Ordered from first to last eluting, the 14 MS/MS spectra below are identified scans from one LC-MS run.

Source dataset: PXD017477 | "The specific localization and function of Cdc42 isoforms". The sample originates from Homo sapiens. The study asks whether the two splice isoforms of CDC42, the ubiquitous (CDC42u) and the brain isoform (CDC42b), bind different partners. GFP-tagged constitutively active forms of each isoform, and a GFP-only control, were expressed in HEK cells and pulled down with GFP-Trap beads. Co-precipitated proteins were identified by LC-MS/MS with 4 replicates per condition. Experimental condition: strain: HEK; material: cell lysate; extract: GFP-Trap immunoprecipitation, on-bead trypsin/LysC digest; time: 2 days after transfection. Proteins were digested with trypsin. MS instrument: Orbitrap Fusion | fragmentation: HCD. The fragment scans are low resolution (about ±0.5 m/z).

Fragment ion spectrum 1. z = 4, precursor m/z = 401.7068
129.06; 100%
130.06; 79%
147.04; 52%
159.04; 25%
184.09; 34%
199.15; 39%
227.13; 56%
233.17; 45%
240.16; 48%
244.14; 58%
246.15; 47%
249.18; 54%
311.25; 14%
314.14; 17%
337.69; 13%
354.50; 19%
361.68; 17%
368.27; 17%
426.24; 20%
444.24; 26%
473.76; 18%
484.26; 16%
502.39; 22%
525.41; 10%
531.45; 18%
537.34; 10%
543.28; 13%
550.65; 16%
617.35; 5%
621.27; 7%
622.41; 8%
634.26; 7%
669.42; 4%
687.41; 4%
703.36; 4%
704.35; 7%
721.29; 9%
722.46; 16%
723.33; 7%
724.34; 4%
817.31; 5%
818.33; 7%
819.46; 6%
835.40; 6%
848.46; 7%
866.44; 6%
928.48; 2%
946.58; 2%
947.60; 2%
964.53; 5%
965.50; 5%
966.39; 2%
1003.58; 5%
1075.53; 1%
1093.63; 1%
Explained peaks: 147.04 y1 +K, 244.14 y2 +P, 484.26 y4 +HC, 621.27 y5 +H, 311.25 y5^2, 722.46 y6 +T, 361.68 y6^2, 835.40 y7 +I, 964.53 y8 +E, 531.45 y9^2 +P, 354.50 y9^3, 444.24 b3 +EKW, 543.28 b4 +V, 129.06 y1-H2O, 227.13 y2-NH3, 704.35 y6-H2O, 818.33 y7-NH3, 473.76 y8-H2O^2, 240.16 b2-H2O, 426.24 b3-H2O, 622.41 b5-H2O, 159.04 imm W, 723.33 y6+i
Assignment: EKWVPEITHHCPK (90%)

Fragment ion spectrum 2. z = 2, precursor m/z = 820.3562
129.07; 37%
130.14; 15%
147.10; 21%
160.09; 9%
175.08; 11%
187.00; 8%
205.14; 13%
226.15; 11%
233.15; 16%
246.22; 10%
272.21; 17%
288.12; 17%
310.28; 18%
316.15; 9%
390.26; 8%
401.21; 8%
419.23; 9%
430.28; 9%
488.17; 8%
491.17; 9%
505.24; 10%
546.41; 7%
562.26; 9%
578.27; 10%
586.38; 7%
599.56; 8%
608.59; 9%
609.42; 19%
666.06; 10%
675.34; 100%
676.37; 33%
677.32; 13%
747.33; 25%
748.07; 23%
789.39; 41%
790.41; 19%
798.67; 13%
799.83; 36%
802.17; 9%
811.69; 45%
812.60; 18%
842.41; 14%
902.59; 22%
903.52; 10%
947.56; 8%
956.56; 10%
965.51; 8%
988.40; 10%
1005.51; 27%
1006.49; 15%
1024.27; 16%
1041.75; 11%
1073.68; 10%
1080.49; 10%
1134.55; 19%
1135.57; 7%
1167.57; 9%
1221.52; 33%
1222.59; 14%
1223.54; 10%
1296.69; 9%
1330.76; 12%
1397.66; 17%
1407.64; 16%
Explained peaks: 175.08 y1 +R, 390.26 y3 +QS, 491.17 y4 +T, 578.27 y5 +S, 675.34 y6 +P, 789.39 y7 +N, 902.59 y8 +L, 1005.51 y9 +C, 1134.55 y10 +E, 1221.52 y11 +S, 1407.64 y13 +GE, 233.15 b2 +MT, 419.23 b4 +GE, 965.51 b9, 272.21 b3-H2O, 401.21 b4-H2O, 488.17 b5-H2O, 947.56 b9-H2O, 205.14 a2, 811.69 precursor-H2O^2, 676.37 y6+i, 790.41 y7+i, 903.52 y8+i, 1006.49 y9+i, 1135.57 y10+i, 1222.59 y11+i
Assignment: MTGESECLNPSTQSR (90%)

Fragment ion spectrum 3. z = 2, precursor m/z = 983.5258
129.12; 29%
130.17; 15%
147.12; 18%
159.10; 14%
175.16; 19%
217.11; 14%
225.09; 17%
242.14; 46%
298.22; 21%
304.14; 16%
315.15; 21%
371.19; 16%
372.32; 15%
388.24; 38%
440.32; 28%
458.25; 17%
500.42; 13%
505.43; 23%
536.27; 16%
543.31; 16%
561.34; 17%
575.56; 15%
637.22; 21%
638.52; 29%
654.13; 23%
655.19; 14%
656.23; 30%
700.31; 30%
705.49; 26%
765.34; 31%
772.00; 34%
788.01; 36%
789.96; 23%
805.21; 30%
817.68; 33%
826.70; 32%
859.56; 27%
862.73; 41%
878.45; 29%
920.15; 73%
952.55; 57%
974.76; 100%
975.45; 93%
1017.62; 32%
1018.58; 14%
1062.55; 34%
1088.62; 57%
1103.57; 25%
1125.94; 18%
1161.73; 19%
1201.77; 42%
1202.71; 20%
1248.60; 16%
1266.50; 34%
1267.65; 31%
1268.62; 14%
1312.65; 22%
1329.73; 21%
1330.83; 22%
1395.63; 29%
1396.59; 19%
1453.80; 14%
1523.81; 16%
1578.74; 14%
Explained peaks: 147.12 y1 +K, 388.24 y4 +PGS, 1017.62 y9, 1088.62 y10 +A, 1201.77 y11 +L, 1329.73 y12 +Q, 1523.81 y14 +GH, 826.70 y15^2 +Q, 315.15 b2 +WQ, 637.22 b5 +QGH, 765.34 b6 +Q, 878.45 b7 +L, 1062.55 b9 +AI, 1161.73 b10 +V, 638.52 b11^2 +N, 1578.74 b13 +RF, 789.96 b13^2, 129.12 y1-H2O, 217.11 y2-NH3, 371.19 y4-NH3, 298.22 b2-NH3, 500.42 y9-H2O^2 or b4, 974.76 precursor-H2O^2, 975.45 precursor-NH3^2, 1018.58 y9+i, 1202.71 y11+i
Assignment: WQQGHQLAIVNRFPGSK (99%)

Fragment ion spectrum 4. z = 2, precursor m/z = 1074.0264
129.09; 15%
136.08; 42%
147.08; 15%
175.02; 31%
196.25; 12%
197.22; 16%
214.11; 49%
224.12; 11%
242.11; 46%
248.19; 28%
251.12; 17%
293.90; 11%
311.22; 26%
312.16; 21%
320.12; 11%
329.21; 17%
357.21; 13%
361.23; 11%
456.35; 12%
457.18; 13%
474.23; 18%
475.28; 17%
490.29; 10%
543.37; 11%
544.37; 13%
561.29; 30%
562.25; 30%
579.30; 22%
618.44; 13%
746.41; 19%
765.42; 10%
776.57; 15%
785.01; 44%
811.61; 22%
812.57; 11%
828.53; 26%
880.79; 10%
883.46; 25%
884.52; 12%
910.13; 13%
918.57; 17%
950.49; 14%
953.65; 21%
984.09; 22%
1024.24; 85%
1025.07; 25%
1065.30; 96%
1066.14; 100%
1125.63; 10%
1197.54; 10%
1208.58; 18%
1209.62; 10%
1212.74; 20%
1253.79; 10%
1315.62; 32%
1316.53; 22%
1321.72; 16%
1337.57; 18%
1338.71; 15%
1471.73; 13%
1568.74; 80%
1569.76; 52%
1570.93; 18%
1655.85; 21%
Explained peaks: 147.08 y1 +K, 248.19 y2 +T, 361.23 y3 +I, 490.29 y4 +E, 618.44 y5 +Q, 746.41 y6 +Q, 883.46 y7 +H, 1125.63 y9 +IE, 1212.74 y10 +S, 1315.62 y11 +C, 1471.73 y13 +GV, 1568.74 y14 +P, 785.01 y14^2, 1655.85 y15 +S, 828.53 y15^2, 910.13 y16^2 +Y, 953.65 y17^2 +S, 242.11 b2 +QI, 329.21 b3 +S, 579.30 b5 +YS, 765.42 b14^2, 950.49 b17^2 +QEI, 129.09 y1-H2O, 224.12 b2-H2O, 311.22 b3-H2O, 474.23 b4-H2O, 561.29 b5-H2O, 562.25 b5-NH3, 214.11 a2, 1065.30 precursor-H2O^2, 136.08 imm Y, 884.52 y7+i, 1316.53 y11+i, 1569.76 y14+i
Assignment: QISYSPGVCSIEHQQEITK (90%)

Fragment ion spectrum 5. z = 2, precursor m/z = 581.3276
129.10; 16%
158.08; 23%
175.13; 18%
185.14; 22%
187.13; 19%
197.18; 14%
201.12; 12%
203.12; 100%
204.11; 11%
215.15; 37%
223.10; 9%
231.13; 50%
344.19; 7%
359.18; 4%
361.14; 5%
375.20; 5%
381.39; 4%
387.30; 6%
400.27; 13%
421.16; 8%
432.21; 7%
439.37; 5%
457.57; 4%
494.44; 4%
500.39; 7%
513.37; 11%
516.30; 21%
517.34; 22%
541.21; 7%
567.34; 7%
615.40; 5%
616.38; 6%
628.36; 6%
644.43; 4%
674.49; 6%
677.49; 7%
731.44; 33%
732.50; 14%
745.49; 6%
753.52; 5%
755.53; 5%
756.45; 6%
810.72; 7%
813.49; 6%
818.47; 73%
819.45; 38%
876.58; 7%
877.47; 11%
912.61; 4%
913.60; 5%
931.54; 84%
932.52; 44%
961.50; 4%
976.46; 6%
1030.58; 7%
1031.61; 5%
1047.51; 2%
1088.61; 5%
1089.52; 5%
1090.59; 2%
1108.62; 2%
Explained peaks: 175.13 y1 +R, 387.30 y3 +IV, 500.39 y4 +I, 674.49 y6 +CA, 731.44 y7 +G, 818.47 y8 +S, 931.54 y9 +L, 1030.58 y10 +V, 516.30 y10^2, 231.13 b2 +MV, 344.19 b3 +L, 158.08 y1-NH3, 913.60 y9-H2O, 644.43 b7-H2O, 203.12 a2, 732.50 y7+i, 819.45 y8+i, 932.52 y9+i, 1031.61 y10+i
Assignment: MVLSGCAIIVR (90%)

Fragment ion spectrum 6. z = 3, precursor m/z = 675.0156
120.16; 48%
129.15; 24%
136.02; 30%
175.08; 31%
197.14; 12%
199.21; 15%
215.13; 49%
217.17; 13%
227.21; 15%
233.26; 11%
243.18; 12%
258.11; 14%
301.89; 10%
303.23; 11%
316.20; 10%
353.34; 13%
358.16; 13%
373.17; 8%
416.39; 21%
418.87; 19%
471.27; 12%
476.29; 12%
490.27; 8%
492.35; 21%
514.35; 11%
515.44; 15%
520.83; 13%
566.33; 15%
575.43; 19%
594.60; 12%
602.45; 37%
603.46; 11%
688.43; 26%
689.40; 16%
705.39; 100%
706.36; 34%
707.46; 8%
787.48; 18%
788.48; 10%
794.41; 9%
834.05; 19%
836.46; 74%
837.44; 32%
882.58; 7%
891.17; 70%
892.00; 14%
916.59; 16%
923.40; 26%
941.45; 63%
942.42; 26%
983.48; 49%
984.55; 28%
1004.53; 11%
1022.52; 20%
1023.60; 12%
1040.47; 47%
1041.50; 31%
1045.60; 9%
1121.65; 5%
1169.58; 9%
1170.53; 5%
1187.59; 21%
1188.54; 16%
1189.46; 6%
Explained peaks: 175.08 y1 +R, 303.23 y2 +K, 416.39 y3 +L, 515.44 y4 +V, 602.45 y5 +S, 301.89 y5^2, 705.39 y6 +C, 353.34 y6^2, 836.46 y7 +M, 418.87 y7^2, 983.48 y8 +F, 492.35 y8^2, 834.05 y14^2, 891.17 y15^2 +N, 243.18 b2 +EL, 941.45 b8, 471.27 b8^2, 1040.47 b9 +V, 520.83 b9^2, 1187.59 b10 +F, 566.33 b5-H2O, 794.41 b7-H2O, 923.40 b8-H2O, 1022.52 b9-H2O, 1169.58 b10-H2O, 215.13 a2, 594.60 b10^2 or y15^3, 120.16 imm F, 603.46 y5+i, 706.36 y6+i, 837.44 y7+i, 942.42 b8+i, 984.55 y8+i, 1023.60 b9-H2O+i, 1041.50 b9+i, 1188.54 b10+i
Assignment: ELNARPMEVFMCSVLKR (90%)

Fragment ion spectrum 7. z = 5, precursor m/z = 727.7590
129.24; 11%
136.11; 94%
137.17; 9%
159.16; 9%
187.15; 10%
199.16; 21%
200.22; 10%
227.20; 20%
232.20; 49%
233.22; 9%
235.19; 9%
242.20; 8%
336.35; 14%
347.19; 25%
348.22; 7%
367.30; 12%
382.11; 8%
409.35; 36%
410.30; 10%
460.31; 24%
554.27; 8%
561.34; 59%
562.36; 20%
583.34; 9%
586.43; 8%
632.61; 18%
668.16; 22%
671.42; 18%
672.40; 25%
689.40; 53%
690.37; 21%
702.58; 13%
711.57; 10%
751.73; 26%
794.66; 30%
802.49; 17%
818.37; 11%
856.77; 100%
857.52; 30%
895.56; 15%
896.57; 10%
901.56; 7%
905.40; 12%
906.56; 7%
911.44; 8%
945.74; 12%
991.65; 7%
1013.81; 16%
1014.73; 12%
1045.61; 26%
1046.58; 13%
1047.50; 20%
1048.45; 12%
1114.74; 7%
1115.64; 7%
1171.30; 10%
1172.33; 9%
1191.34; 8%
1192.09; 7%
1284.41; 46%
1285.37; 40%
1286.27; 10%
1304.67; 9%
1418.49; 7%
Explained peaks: 232.20 y2 +GR, 347.19 y3 +D, 460.31 y4 +L, 561.34 y5 +T, 689.40 y6 +Q, 802.49 y7 +I, 905.40 y8 +C, 227.20 b2 +LL, 895.56 b7, 554.27 b9^2 +PD, 632.61 b11^2 +GV, 668.16 b12^2 +A, 711.57 b13^2 +S, 1013.81 b18^2, 751.73 b20^3 +PE, 1191.34 b21^2 +E, 794.66 b21^3, 1284.41 b23^2 +AD, 856.77 b23^3, 671.42 y6-H2O, 672.40 y6-NH3, 199.16 a2, 818.37 b22^3 or y22-H2O^3, 136.11 imm Y, 562.36 y5+i, 690.37 y6+i, 896.57 b7+i, 906.56 y8+i
Assignment: LLLFDRHPDGVASVSFRDPEEADYCIQTLDGR (90%)

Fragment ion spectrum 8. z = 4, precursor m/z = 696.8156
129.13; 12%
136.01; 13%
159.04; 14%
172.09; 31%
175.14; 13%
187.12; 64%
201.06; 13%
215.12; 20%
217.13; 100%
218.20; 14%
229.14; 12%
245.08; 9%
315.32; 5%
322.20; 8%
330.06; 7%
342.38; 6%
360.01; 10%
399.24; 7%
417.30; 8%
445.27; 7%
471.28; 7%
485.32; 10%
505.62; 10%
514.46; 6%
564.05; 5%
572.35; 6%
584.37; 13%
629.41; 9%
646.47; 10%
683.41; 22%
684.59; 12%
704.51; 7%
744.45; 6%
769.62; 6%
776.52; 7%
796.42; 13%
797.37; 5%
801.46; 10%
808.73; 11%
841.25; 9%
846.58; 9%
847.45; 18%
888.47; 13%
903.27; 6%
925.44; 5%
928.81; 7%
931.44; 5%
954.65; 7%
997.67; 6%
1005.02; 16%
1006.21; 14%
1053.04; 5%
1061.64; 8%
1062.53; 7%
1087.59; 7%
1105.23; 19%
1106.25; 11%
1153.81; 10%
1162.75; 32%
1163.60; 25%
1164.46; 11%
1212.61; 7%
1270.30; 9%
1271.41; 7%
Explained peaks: 175.14 y1 +R, 629.41 y5, 315.32 y5^2, 769.62 y12^2, 245.08 b2 +MI, 360.01 b3 +D, 888.47 y7-H2O, 217.13 a2, 847.45 a8 or y21^3, 136.01 imm Y, 159.04 imm W
Assignment: MIDVDSLTDKECDWLNNYHLTCR (90%)

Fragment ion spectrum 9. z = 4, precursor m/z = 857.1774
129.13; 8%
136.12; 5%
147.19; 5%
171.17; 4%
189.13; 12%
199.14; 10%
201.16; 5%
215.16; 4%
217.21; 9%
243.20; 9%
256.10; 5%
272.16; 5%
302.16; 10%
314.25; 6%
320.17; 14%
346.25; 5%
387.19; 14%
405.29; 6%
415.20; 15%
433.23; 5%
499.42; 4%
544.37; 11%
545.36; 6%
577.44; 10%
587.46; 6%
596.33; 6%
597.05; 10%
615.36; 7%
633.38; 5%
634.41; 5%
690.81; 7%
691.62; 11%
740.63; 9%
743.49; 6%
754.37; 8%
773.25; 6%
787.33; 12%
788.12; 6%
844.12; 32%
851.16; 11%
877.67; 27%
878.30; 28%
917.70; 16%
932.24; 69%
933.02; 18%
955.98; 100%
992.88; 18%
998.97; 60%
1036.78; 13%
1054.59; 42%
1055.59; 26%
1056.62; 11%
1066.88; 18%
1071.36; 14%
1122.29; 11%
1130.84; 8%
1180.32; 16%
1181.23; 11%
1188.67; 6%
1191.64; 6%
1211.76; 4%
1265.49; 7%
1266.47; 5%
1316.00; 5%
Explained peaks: 272.16 y2 +PR, 499.42 y4 +VQ, 743.49 y6 +ML, 1054.59 y9 +PDV, 1191.64 y10 +H, 596.33 y10^2, 917.70 y16^2, 1066.88 y19^2 +GLK, 1130.84 y20^2 +Q, 754.37 y20^3, 1180.32 y21^2 +V, 787.33 y21^3, 1265.49 y23^2 +GI, 844.12 y23^3, 1316.00 y24^2 +T, 877.67 y24^3, 932.24 y25^3 +Y, 955.98 y26^3 +A, 998.97 y27^3 +E, 320.17 b3 +ESC, 433.23 b4 +L, 633.38 b6 +EA, 199.14 b2-H2O, 302.16 b3-H2O, 415.20 b4-H2O, 615.36 b6-H2O, 189.13 a2, 217.21 b2 or b4^2, 136.12 imm Y, 1055.59 y9+i
Assignment: ESCLEAYTGIVQGLKGDQENVHPDVMLVQPR (90%)

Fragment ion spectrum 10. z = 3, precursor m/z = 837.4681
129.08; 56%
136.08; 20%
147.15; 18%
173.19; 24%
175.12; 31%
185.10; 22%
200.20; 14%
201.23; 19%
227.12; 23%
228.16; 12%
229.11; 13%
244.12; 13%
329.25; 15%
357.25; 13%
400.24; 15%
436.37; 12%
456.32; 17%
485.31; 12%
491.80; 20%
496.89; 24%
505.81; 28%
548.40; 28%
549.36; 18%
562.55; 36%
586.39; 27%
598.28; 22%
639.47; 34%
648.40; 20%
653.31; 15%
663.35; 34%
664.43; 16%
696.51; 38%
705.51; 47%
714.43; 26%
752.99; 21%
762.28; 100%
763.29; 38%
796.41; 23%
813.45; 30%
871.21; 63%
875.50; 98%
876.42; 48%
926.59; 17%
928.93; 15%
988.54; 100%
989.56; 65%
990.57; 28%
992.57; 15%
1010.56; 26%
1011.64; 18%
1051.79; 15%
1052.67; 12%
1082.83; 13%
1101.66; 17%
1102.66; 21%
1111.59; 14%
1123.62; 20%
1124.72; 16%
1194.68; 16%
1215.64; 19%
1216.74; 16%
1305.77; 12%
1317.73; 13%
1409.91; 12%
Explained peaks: 175.12 y1 +R, 548.40 y4 +EIM, 663.35 y5 +D, 875.50 y7 +LV, 988.54 y8 +L, 1101.66 y9 +I, 1215.64 y10 +N, 714.43 y19^3, 129.08 b2^2 +KQ, 456.32 b8^2, 1010.56 b9 +V, 505.81 b9^2, 1123.62 b10 +I, 562.55 b10^2, 1194.68 b11 +A, 598.28 b11^2, 648.40 b12^2 +T, 1409.91 b13 +N, 705.51 b13^2, 992.57 b9-H2O, 639.47 b12-H2O^2, 696.51 b13-H2O^2, 752.99 b14-H2O^2, 229.11 a2, 762.28 y6 or b14^2, 664.43 y5+i, 876.42 y7+i, 989.56 y8+i, 1011.64 b9+i, 1124.72 b10+i, 1216.74 y10+i
Assignment: KQLLHSCTVIATNILLVDEIMR (90%)

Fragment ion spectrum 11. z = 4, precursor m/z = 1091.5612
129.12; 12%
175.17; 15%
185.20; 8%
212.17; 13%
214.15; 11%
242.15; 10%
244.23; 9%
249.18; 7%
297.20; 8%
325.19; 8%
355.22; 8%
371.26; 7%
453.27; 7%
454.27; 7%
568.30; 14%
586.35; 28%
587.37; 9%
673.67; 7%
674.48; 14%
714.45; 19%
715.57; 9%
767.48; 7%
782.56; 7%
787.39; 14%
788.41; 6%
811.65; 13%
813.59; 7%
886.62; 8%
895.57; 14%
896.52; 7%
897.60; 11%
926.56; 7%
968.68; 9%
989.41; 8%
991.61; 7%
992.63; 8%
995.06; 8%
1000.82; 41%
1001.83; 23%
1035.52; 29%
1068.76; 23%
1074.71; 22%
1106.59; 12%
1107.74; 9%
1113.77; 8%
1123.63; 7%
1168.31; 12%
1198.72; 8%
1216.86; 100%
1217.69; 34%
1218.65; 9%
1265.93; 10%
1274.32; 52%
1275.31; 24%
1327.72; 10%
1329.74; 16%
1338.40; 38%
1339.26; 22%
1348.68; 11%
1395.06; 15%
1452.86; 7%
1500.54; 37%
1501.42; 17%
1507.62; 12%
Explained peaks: 175.17 y1 +R, 968.68 y15^2, 1068.76 y17^2 +AE, 1168.31 y19^2 +AQ, 1216.86 y20^2 +P, 811.65 y20^3, 1274.32 y21^2 +D, 1338.40 y22^2 +Q, 1395.06 y23^2 +I, 1500.54 y25^2 +PN, 1000.82 y25^3, 242.15 b2 +QI, 355.22 b3 +L, 895.57 b8, 1123.63 y18-H2O^2, 991.61 b9-NH3, 214.15 a2, 896.52 b8+i
Assignment: QILLGIQELLNEPNIQDPAQAEAYTIYCQNRVEYEKR (90%)

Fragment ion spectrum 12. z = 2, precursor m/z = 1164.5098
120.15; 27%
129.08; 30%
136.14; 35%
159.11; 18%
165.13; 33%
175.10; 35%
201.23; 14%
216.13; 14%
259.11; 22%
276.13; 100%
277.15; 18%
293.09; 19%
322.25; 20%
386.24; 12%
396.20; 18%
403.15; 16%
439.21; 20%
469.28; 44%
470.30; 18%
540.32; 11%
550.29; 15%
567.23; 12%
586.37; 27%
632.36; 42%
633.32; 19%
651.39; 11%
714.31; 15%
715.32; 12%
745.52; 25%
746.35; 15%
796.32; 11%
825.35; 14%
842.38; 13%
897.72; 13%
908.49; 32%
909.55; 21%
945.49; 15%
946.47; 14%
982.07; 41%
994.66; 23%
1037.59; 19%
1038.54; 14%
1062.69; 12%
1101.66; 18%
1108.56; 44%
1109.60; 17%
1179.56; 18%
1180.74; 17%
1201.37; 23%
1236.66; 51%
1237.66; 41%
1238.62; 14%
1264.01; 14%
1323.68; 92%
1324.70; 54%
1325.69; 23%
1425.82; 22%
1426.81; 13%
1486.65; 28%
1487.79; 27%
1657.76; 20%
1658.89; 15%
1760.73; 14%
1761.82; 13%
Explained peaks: 175.10 y1 +R, 322.25 y2 +F, 469.28 y3 +F, 632.36 y4 +Y, 745.52 y5 +L, 908.49 y6 +Y, 1037.59 y7 +E, 1108.56 y8 +A, 1179.56 y9 +A, 1236.66 y10 +G, 1323.68 y11 +S, 1486.65 y12 +Y, 1657.76 y14 +GN, 1760.73 y15 +C, 945.49 y16^2 +E, 276.13 b2 +FQ, 439.21 b3 +Y, 842.38 b7, 259.11 b2-NH3, 550.29 b4-H2O, 825.35 b7-NH3, 540.32 a4, 136.14 imm Y, 470.30 y3+i, 633.32 y4+i, 746.35 y5+i, 909.55 y6+i, 1038.54 y7+i, 1109.60 y8+i, 1180.74 y9+i, 1237.66 y10+i, 1324.70 y11+i, 1487.79 y12+i, 1658.89 y14+i, 1761.82 y15+i
Assignment: FQYECGNYSGAAEYLYFFR (90%)

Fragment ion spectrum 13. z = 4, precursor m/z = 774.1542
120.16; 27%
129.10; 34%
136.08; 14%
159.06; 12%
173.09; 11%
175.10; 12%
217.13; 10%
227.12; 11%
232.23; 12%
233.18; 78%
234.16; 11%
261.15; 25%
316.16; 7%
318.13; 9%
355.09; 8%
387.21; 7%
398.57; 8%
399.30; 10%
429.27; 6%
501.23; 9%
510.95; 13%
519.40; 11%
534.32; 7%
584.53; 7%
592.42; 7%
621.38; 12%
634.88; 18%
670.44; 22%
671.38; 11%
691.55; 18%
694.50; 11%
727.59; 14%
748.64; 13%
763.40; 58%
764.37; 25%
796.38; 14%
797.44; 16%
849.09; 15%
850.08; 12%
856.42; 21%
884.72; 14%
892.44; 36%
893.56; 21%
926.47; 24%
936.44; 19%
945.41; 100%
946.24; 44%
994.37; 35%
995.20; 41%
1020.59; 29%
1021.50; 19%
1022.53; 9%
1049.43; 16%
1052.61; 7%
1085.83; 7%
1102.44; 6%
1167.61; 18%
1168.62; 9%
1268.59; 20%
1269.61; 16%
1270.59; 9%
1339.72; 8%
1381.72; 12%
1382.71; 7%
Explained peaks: 175.10 y1 +R, 232.23 y2 +G, 519.40 y5 +GTE, 763.40 y7 +PF, 892.44 y8 +E, 1020.59 y9 +K, 510.95 y9^2, 1167.61 y10 +F, 1268.59 y11 +T, 634.88 y11^2, 1381.72 y12 +L, 691.55 y12^2, 797.44 y14^2 +VI, 849.09 y15^2 +C, 884.72 y16^2 +A, 926.47 y24^3, 945.41 y25^3 +G, 994.37 y26^3 +F, 261.15 b2 +IF, 318.13 b3 +G, 501.23 y5-H2O, 233.18 a2, 387.21 a4, 120.16 imm F, 159.06 imm W, 764.37 y7+i, 893.56 y8+i, 1021.50 y9+i, 1168.62 y10+i, 1269.61 y11+i, 1382.71 y12+i
Assignment: IFGPIWNRDNIACVILTFKEPFGTEGR (90%)

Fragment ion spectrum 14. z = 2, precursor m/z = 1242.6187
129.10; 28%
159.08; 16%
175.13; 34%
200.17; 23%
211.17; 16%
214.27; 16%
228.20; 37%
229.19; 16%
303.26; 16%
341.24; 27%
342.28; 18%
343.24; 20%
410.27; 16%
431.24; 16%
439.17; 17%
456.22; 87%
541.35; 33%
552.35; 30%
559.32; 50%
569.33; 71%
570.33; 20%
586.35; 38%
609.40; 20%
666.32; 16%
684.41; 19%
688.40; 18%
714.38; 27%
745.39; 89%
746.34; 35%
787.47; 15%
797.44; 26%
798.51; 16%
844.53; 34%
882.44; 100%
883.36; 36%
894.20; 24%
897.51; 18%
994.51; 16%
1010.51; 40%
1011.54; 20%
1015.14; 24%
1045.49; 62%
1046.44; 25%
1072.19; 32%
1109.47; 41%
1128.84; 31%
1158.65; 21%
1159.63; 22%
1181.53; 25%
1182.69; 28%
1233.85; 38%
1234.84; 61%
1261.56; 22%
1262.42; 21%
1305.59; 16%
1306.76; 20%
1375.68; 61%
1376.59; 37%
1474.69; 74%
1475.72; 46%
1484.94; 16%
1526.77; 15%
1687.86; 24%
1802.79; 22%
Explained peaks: 175.13 y1 +R, 303.26 y2 +Q, 431.24 y3 +Q, 559.32 y5 +GA, 688.40 y6 +E, 745.39 y7 +G, 882.44 y8 +H, 1045.49 y9 +Y, 1158.65 y10 +L, 1261.56 y11 +C, 1375.68 y12 +N, 1474.69 y13 +V, 787.47 y14^2 +V, 1687.86 y15 +N, 844.53 y15^2, 1802.79 y16 +D, 1015.14 y18^2 +LL, 1072.19 y19^2 +N, 1128.84 y20^2 +I, 456.22 b4, 569.33 b5 +L, 797.44 b7 +LD, 1010.51 b9 +NV, 1109.47 b10 +V, 211.17 b2-H2O, 439.17 b4-NH3, 552.35 b5-NH3, 541.35 a5 or y5-H2O, 1233.85 precursor-H2O^2, 570.33 b5+i, 746.34 y7+i, 798.51 b7+i, 883.36 y8+i, 1011.54 b9+i, 1046.44 y9+i, 1262.42 y11+i, 1376.59 y12+i, 1475.72 y13+i
Assignment: LDINLLDNVVNCLYHGEGAQQR (90%)